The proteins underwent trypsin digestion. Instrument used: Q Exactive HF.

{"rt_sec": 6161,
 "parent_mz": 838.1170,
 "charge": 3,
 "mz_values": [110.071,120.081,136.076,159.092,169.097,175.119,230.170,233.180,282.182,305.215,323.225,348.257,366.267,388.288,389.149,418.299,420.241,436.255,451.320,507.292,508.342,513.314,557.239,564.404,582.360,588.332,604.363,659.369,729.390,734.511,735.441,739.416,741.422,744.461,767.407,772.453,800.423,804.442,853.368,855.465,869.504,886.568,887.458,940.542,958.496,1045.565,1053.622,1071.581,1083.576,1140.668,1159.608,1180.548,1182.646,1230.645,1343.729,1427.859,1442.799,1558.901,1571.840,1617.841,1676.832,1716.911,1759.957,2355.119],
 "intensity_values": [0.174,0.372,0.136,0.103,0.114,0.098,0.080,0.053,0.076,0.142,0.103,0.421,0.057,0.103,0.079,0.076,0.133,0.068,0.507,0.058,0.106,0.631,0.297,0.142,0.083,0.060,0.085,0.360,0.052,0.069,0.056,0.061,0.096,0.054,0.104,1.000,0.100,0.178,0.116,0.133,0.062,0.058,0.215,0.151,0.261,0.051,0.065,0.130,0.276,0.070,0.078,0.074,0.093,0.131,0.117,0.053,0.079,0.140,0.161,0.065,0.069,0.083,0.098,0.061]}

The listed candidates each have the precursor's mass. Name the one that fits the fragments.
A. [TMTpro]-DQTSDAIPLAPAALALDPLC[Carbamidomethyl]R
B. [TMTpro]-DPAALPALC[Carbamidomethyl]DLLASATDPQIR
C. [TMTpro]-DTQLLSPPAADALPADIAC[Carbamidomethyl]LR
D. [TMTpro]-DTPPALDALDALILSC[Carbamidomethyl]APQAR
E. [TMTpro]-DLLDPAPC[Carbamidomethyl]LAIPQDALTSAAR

Selected: B, [TMTpro]-DPAALPALC[Carbamidomethyl]DLLASATDPQIR. b and y ions matched to peaks: 3 for A, 14 for B, 2 for C, 2 for D and 2 for E.

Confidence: 99%
Peak labels: 772.453 (b5), 513.314 (y4), 659.369 (b4), 557.239 (int(PALC[Carbamidomethyl]D)), 958.496 (y9), 887.458 (y8), 940.542 (b7), 305.215 (intact tag), 420.241 (b1), 1071.581 (y10), 800.423 (y7), 175.119 (y1), 389.149 (int(LC[Carbamidomethyl]D)), 282.182 (int(ALP)), 1053.622 (b8), 869.504 (b6), 588.332 (b3), 744.461 (a5), 729.390 (y6)